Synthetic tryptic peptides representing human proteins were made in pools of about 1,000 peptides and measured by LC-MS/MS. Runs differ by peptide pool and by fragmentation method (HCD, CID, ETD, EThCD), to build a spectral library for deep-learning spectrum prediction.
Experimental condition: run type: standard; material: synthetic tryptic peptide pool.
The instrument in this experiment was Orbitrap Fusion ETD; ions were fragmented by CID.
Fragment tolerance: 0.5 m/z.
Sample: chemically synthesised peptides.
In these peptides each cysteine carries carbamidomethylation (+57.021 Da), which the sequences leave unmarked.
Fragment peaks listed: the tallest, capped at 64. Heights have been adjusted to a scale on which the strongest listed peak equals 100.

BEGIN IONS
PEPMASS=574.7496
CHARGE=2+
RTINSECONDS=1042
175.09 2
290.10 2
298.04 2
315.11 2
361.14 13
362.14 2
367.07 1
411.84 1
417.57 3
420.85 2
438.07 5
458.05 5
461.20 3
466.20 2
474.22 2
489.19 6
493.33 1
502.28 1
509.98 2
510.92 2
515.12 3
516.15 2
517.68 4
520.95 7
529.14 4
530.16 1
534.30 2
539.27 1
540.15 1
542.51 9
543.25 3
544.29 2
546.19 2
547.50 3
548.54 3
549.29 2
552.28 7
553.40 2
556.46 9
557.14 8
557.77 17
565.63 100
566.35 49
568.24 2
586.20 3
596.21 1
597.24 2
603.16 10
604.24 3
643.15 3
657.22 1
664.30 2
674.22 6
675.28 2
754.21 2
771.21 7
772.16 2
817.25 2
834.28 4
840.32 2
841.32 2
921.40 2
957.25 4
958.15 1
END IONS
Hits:
1. QGECANQWR: 99%
Elemental formula: C46H69N17O16S | Backbone bonds with an ion: 6 of 8 | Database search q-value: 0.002 | Neutral mass: 1147.485 Da | Peptide ends: one end was not made by the enzyme
What each peak is: {"y1": 175.09, "b3": 315.11, "y2": 361.14, "y2 iso1": 362.14, "y6^2+": 417.57, "b4-NH3": 458.05, "y3": 489.19, "b5-NH3": 529.14, "b5-NH3 iso1": 530.16, "precursor-H2O^2+": 565.63, "y4-NH3": 586.20, "y4": 603.16, "y4 iso1": 604.24, "b6-NH3": 643.15, "y5": 674.22, "y5 iso1": 675.28, "b7-NH3": 771.21, "b7-NH3 iso1": 772.16, "y6-NH3": 817.25, "y6": 834.28, "b8-NH3": 957.25, "b8-NH3 iso1": 958.15}